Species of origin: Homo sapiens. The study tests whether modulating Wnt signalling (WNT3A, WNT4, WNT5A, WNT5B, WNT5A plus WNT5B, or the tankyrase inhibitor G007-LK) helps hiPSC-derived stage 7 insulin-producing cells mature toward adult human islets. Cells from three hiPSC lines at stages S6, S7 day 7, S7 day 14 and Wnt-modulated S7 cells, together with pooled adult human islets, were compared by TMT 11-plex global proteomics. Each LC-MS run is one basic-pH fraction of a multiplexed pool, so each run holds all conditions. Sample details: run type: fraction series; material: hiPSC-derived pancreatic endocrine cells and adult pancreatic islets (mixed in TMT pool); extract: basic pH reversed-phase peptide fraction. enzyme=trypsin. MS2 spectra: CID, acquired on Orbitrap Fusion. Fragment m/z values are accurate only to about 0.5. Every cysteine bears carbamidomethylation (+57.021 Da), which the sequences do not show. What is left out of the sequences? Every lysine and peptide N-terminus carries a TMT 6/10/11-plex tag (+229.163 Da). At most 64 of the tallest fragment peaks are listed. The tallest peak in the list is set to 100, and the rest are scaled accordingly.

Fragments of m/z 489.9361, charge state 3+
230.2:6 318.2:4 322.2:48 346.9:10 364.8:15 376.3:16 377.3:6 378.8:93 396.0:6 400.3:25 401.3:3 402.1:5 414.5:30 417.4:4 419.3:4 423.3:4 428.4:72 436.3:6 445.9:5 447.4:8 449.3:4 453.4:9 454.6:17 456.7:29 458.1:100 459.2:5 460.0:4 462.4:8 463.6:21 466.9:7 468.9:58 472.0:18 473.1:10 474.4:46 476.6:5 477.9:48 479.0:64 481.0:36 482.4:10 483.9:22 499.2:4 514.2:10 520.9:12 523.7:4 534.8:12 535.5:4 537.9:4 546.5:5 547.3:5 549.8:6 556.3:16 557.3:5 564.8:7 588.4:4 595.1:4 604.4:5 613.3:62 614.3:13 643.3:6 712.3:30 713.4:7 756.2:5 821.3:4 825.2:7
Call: M(ox)HELVGGVPQR
Match probability: 99%
Calculated monoisotopic mass: 1466.7867 Da
Mass error: -0.1 ppm
Explained intensity: 47%
Backbone bonds with an ion: 8 of 10
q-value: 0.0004
Taxon: Homo sapiens
Observed mass: 1466.786 Da
Order taken from the database: P9-R11
Peaks accounted for:
y3: 400.3
y4: 499.2
y5: 556.3
y6: 613.3
y7: 712.3
y9(2+): 477.9
y10(2+): 546.5
y10(3+): 364.8
b2: 514.2
b3: 643.3
b3(2+): 322.2
b4(2+): 378.8
b5(2+): 428.4
b6(2+): 456.7
b8(2+): 534.8
p-H2O(3+): 483.9
y3+i: 401.3
y5+i: 557.3
y6+i: 614.3
y7+i: 713.4